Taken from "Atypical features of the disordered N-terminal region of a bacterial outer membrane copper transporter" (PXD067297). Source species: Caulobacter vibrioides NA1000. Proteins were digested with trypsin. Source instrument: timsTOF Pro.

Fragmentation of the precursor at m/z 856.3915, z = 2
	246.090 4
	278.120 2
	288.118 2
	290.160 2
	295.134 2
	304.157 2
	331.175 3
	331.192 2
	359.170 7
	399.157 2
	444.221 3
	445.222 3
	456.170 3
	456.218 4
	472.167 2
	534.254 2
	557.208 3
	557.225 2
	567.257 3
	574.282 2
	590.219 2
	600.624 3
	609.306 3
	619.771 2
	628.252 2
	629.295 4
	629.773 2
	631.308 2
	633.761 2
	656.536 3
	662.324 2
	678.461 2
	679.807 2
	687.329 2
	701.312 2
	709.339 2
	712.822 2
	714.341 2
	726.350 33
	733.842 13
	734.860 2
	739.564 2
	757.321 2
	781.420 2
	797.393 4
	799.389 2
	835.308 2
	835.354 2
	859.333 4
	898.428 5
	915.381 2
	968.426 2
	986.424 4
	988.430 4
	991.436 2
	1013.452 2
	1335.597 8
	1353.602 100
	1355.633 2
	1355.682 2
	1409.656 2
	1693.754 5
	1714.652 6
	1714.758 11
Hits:
1. GGMLPQDDTAPGQRPGD (confidence 0.99)
Modifications: none
Formula: C69H110N22O27S
Mass error: +3.1 ppm
Matched intensity: 67%
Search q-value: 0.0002
From protein: Beta-barrel assembly machine (BAM) protein BamE (bamE, A0A0H3C826)
Residues: 143-159
Protein's organism: Caulobacter vibrioides
Measured neutral mass: 1710.768 Da
Residues whose order the peaks leave open: G1-M3, Q6-D7, G12-Q13, P15-D17
Peak assignments: 1353.602 y13; 726.350 y7; 733.842 y14 2+; 1335.597 y13-H2O; 359.170 b4; 898.428 y9; 986.424 b10; 246.090 b3; 629.295 y6; 456.218 b5; 797.393 y8; 456.170 internal-PQDD; 444.221 y4; 331.175 a4; 567.257 b6-NH3; 288.118 y3; 712.822 b14 2+; 1013.452 y10; 915.381 b9; 968.426 b10-H2O; 709.339 y7-NH3; 619.771 y12-H2O 2+; 628.252 internal-PQDDTA